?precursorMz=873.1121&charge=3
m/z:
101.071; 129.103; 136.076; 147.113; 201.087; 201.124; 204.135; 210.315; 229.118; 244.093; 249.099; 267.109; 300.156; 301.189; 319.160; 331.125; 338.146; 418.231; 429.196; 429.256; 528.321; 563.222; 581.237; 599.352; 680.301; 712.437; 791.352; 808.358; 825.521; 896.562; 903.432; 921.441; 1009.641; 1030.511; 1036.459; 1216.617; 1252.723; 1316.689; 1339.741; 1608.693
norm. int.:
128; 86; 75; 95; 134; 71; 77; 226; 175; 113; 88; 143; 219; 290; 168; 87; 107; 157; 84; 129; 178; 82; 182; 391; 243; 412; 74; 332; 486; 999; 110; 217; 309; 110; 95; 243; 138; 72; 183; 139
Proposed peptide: EHAAGDVQIDNQSDQIALLAVQGPK
Confidence: 99%
Modifications: none | Mass error: +0.0 ppm | Cleavages seen: 16 of 24 | Organism: Bacillus subtilis | Precursor neutral mass: 2616.314 Da | Residues whose order the peaks leave open: E1-H2, A4-D6, N11-S13, D14-Q15, V21-Q22, G23-P24
Identified fragments: 101.071 is imm(Q), 129.103 is y(1)-H2O, 147.113 is y(1), 201.124 is int ID-CO, 229.118 is int ID, 244.093 is int DQ, 249.099 is b(2)-H2O, 267.109 is b(2), 301.189 is y(3), 331.125 is int QSD, 338.146 is b(3), 528.321 is y(5), 563.222 is b(6)-H2O, 581.237 is b(6), 599.352 is y(6), 680.301 is b(7), 712.437 is y(7), 808.358 is b(8), 825.521 is y(8), 896.562 is y(9), 903.432 is b(9)-H2O, 921.441 is b(9), 1009.641 is y(10), 1036.459 is b(10), 1252.723 is y(12), 1608.693 is b(15)

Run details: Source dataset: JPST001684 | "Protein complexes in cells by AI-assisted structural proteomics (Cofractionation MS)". Sample origin: Bacillus subtilis subsp. subtilis str. 168. B. subtilis 168 cells crosslinked in cell with DSSO or untreated, lysed, native size-exclusion co-fractionation, trypsin digestion, C18 cleanup; label-free LC-MS/MS on Q Exactive HF with Ultimate 3000, 90 min gradient; MaxQuant peak lists. Conditions of this sample: strain: 168. Protease used: trypsin.